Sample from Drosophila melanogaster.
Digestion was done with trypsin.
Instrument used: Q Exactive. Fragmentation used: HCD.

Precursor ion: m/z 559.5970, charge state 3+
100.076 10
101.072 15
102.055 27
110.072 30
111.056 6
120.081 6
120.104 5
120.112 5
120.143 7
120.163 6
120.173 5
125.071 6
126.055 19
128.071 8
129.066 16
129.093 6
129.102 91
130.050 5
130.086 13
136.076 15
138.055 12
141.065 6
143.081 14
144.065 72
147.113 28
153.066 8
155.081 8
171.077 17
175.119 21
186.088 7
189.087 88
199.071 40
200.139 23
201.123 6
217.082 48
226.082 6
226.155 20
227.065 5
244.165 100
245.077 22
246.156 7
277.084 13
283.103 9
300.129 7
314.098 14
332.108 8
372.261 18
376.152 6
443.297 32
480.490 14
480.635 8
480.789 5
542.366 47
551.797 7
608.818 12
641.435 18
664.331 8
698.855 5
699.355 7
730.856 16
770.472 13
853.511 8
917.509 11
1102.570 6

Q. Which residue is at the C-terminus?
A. Lysine (K).

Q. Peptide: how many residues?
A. The peptide has 15 residues.

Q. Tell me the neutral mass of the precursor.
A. Take the m/z, subtract 1.00728, multiply what remains by 3, and you get 1675.769 Da.

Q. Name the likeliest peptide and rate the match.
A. DTDENGQM[Oxidation]EVVAKPK
How sure: 99%

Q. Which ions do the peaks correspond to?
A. 244.17 (y2) | 129.10 (y1-18) | 189.09 (a2) | 217.08 (b2) | 542.37 (y5) | 199.07 (b2-18) | 443.30 (y4) | 147.11 (y1) | 102.06 (imm(E)) | 200.14 (int(AK)) | 245.08 (int(DE)) | 226.16 (y2-18) | 641.44 (y6) | 372.26 (y3) | 730.86 (y13^2) | 101.07 (imm(Q)) | 314.10 (b3-18) | 130.09 (y1-17) | 770.47 (y7) | 277.08 (int(M[Oxidation]E)) | 608.82 (y11^2) | 917.51 (y8) | 853.51 (y8-64) | 332.11 (b3) | 664.33 (y12-18^2) | 551.80 (y10^2) | 186.09 (int(GQ)) | 699.36 (y13-64^2 M+1) | 300.13 (int(NGQ)) | 376.15 (int(M[Oxidation]EV)) | 227.07 (int(DE-18)) | 698.86 (y13-64^2)

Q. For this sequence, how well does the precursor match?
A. The calculated m/z equals 559.5980; accordingly, the error equals -1.9 ppm.

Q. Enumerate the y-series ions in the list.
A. y1, y2, y3, y4, y5, y6, y7, y8, y10, y11 and y13.

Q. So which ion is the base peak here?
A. The signal at m/z 244.165 is annotated y2: the last 2 residues (PK), charge 1+.